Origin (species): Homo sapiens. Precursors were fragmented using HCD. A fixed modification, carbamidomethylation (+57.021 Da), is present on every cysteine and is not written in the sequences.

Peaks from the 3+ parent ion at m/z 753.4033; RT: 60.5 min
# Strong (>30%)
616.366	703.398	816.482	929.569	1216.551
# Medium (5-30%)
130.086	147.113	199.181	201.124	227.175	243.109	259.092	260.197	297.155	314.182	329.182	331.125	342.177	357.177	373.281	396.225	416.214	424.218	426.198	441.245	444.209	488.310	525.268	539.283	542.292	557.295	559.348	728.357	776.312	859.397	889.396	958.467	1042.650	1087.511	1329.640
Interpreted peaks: y_1 at 147.11, y_2 at 260.20, y_3 at 373.28, y_4 at 488.31, y_5 at 559.35, y_6 at 616.37, y_7 at 703.40, y_8 at 816.48, y_9 at 929.57, y_10 at 1042.65, b_3 at 243.11, b_4 at 342.18, b_5 at 441.25, b_6 at 542.29, b_8 at 728.36, b_9 at 859.40, b_10 at 958.47, b_11 at 1087.51, b_12 at 1216.55, b_13 at 1329.64, y_1-NH3 at 130.09, b_5-NH3 at 424.22, b_6-NH3 at 525.27, a_4 at 314.18, internal-LI-CO at 199.18, internal-VT at 201.12, internal-LI at 227.18, internal-EE at 259.09, internal-LSGA at 329.18, internal-SGAD at 331.13, internal-GADI at 357.18
Ranking:
- AGNVVTGEMVEELILSGADIIK (near certain)
Modified residues: none | Calculated monoisotopic mass: 2257.1875 Da | Precursor mass error: +0.2 ppm | Share of listed intensity explained: 87% | Bonds covered: 18 of 21 | Residues the ladder does not order: A1-N3, G7-E8